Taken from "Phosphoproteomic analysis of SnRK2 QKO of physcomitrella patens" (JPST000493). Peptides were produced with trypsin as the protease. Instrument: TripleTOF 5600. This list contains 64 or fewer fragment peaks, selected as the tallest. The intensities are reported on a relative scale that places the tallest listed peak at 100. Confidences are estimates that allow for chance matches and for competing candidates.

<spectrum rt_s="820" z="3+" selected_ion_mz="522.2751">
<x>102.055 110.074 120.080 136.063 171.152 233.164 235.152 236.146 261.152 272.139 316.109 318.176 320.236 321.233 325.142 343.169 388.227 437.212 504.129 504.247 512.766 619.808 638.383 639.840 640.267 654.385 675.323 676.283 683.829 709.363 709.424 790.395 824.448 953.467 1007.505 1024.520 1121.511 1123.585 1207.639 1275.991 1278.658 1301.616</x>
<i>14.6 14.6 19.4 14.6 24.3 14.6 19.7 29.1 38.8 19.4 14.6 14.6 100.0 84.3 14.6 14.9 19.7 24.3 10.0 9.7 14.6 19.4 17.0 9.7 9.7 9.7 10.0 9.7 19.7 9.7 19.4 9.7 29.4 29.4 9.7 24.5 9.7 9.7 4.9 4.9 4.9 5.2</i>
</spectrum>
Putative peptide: VVQDVAEDALHVNR
Confidence in the match: very strong, 99%
PTMs: none
Bond coverage: 9 of 13
Precursor neutral mass: 1563.803 Da
Order not fixed by the main ion series: L10-H11, V12-R14
Peaks accounted for: 824.448 is y7; 953.467 is y8; 1024.520 is y9; 171.152 is a2; 437.212 is DALH internal; 388.227 is y3; 683.829 is y12 2+; 272.139 is y2-NH3; 619.808 is y11 2+; 709.424 is y6; 638.383 is y5; 102.055 is imm(E); 110.074 is imm(H); 512.766 is y9 2+; 675.323 is y12-NH3 2+; 504.247 is y9-NH3 2+; 1007.505 is y9-NH3; 1123.585 is y10